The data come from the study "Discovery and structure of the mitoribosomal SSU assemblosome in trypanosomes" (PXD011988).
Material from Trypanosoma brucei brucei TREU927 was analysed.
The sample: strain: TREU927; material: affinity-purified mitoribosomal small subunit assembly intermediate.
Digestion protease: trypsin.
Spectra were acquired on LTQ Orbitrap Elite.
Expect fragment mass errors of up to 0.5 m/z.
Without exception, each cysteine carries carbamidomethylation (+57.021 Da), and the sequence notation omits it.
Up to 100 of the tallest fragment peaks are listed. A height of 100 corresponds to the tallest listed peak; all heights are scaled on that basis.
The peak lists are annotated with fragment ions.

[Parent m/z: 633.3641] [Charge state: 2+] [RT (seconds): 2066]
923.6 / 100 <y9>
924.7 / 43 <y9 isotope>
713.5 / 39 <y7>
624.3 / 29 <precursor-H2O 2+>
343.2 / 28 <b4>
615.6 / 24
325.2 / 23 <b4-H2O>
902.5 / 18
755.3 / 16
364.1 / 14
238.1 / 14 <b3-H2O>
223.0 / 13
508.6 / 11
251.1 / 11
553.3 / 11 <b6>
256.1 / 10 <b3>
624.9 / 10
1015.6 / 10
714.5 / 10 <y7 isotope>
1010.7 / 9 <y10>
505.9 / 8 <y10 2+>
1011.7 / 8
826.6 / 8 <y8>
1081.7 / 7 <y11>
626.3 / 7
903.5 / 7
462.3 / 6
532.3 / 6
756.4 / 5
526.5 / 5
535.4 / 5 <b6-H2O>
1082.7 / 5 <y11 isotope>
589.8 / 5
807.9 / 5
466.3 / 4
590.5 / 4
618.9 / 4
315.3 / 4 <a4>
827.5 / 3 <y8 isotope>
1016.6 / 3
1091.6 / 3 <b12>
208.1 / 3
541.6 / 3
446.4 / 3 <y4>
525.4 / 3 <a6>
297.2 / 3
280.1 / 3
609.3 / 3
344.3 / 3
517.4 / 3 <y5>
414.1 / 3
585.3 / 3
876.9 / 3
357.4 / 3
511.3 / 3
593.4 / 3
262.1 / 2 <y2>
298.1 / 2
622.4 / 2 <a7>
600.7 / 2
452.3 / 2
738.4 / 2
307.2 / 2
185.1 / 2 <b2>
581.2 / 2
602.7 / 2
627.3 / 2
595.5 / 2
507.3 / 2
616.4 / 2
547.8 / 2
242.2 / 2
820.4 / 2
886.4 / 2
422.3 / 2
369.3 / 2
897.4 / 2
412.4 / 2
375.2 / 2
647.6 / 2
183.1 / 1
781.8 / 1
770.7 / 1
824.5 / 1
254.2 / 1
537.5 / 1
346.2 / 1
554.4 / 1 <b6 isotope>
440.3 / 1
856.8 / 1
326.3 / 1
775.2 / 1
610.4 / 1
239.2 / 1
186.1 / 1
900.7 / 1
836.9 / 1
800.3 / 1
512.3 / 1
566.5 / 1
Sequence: SPASPLPVAALSR (0.99)
PTMs: none; Formula: C56H96N16O17; Cleavages seen: 9 of 12; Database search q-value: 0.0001; From protein: Uncharacterized protein (Tb05.26K5.450, Q57ZV7); Position in protein: 2-14; Neutral mass: 1264.714 Da